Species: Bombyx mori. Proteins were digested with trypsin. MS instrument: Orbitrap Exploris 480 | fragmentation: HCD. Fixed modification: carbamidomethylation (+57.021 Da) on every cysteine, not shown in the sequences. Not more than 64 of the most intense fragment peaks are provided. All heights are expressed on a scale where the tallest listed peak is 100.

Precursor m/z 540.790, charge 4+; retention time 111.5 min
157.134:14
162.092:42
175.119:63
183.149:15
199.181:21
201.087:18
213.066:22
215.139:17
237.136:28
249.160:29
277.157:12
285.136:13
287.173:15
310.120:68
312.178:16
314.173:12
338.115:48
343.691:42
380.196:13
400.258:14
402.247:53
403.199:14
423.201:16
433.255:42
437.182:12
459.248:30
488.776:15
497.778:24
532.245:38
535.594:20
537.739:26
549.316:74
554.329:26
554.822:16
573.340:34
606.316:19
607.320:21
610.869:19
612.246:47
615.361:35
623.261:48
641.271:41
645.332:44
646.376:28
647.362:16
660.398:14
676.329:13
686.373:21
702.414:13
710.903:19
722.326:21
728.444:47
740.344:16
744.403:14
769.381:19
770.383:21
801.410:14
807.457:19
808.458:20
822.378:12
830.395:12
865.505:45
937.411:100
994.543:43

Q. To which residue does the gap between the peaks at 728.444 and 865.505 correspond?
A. The step is 137.061; histidine (H) has residue mass 137.059 and matches it.

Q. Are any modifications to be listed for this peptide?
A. No, none.

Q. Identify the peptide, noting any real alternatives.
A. VHGEMSVEALIEHLNNLVR 0.90

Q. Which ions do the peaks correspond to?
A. y1 (175.119); y5 (615.361); y6 (728.444); y7 (865.505); y7++ (433.255); y8 (994.543); y8++ (497.778); y10++ (610.869); y11++ (646.376); y12++ (710.903); b2 (237.136); b4 (423.201); b6 (641.271); b7 (740.344); y8-H2O++ (488.776); b6-H2O (623.261); b7-H2O (722.326); int EAL (314.173); int IEH (380.196)